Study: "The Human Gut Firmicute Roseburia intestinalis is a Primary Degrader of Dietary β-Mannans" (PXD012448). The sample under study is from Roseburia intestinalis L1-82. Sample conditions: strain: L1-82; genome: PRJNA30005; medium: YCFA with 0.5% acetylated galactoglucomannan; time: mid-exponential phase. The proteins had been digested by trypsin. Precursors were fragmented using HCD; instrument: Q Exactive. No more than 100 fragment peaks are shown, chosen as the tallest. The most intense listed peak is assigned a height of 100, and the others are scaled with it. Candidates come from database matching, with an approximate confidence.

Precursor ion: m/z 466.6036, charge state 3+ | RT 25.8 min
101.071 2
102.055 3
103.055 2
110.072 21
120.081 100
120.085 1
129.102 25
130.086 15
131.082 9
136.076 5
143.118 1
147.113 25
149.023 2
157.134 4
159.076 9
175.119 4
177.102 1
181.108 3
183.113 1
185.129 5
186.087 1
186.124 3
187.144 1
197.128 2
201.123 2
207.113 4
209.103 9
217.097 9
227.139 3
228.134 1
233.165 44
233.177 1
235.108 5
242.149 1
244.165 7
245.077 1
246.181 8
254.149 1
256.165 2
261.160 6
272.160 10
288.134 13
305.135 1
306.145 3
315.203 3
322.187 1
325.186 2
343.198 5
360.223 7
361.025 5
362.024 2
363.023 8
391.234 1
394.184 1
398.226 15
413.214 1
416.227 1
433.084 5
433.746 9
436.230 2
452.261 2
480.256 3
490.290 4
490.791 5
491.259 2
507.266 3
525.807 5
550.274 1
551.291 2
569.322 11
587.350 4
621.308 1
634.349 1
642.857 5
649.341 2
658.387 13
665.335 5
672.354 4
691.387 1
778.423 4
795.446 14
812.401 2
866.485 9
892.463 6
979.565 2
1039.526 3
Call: IFSALAHANINVK
Confidence: 0.99
Modified residues: none; Chemical formula: C64H104N18O17; Calculated mass: 1396.7827 Da; Mass error: +4.5 ppm; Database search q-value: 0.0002
Identified fragments:
imm H	110.07
imm F	120.08
y(1)-H2O	129.10
y(1)-NH3	130.09
internal SA-CO	131.08
y(1)	147.11
internal AL-CO	157.13
internal SA	159.08
internal AH-CO	181.11
internal AL	185.13
internal AN	186.09
internal FS-CO	207.11
internal AH	209.10
internal FS-H2O	217.10
internal NI	228.13
a(2)	233.17
internal FS	235.11
y(2)	246.18
internal SAL-H2O	254.15
internal ALA	256.17
b(2)	261.16
internal SAL	272.16
internal FSA-H2O	288.13
internal FSA	306.15
internal LAH	322.19
y(3)-NH3	343.20
y(3)	360.22
internal AHAN	394.18
y(7)²⁺	398.23
internal ANIN	413.21
y(8)²⁺	433.75
internal HANI	436.23
y(9)²⁺	490.29
y(9)²⁺ iso1	490.79
y(10)²⁺	525.81
y(11)²⁺	569.32
y(5)	587.35
y(12)-NH3²⁺	634.35
y(12)²⁺	642.86
y(6)	658.39
y(7)-NH3	778.42
y(7)	795.45
y(8)	866.49
y(9)	979.57